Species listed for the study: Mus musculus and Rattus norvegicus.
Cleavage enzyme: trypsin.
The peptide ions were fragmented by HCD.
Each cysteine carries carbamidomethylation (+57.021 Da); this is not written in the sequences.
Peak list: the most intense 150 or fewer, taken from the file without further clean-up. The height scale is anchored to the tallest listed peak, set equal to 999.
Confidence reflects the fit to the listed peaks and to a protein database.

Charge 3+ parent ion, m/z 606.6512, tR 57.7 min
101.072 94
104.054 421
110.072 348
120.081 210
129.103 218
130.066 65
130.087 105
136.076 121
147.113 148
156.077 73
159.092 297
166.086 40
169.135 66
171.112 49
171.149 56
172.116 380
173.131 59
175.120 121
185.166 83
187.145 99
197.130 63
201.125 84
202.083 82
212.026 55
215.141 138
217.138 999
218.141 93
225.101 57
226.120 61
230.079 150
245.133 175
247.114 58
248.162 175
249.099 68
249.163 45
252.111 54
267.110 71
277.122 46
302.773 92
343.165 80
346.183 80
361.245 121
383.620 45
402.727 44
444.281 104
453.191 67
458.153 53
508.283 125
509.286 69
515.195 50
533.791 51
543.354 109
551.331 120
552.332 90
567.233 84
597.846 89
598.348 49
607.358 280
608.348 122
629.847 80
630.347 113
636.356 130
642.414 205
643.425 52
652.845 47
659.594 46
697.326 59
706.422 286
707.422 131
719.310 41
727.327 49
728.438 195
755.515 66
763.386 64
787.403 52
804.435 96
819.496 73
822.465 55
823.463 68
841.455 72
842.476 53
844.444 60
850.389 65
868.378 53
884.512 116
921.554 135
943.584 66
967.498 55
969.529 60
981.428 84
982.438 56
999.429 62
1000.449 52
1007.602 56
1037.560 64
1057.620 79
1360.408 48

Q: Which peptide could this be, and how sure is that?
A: MLWEHNSTIVVM(ox)LTK
ID confidence: 99%
Other candidates: nothing close

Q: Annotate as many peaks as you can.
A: 217.138 -> a2 | 104.054 -> immonium M | 110.072 -> immonium H | 159.092 -> immonium W | 706.422 -> y6 | 129.103 -> y1-H2O | 245.133 -> b2 | 248.162 -> y2 | 147.113 -> y1 | 707.422 -> y6 isotope | 508.283 -> y4 | 361.245 -> y3 | 630.347 -> y11²⁺ isotope | 543.354 -> y5-CH4SO | 130.087 -> y1-NH3 | 444.281 -> y4-CH4SO | 218.141 -> a2 isotope | 597.846 -> y11-CH4SO²⁺ | 567.233 -> internal WEHN | 981.428 -> b8-H2O | 346.183 -> internal VVM(ox) | 629.847 -> y11²⁺ | 819.496 -> y7 | 509.286 -> y4 isotope | 453.191 -> internal WEH | 943.584 -> y9-CH4SO | 999.429 -> b8 | 697.326 -> b5 | 982.438 -> b8-H2O isotope | 787.403 -> y13²⁺ | 598.348 -> y11-CH4SO²⁺ isotope | 249.163 -> y2 isotope

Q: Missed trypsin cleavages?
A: None were missed.

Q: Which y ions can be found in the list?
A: y1, y2, y3, y4, y6, y7, y11 and y13.